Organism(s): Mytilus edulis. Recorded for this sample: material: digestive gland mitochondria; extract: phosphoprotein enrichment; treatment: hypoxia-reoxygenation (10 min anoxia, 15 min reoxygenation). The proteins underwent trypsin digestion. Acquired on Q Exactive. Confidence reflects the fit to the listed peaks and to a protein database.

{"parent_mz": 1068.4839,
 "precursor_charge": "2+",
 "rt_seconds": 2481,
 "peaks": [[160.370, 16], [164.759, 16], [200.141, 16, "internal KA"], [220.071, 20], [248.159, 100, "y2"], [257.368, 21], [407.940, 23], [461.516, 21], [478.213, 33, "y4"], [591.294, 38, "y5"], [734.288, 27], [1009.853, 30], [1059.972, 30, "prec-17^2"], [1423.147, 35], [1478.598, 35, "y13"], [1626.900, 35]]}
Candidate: KGETNKADDDDQDIIDDTK 60%
Measured neutral mass: 2134.953 Da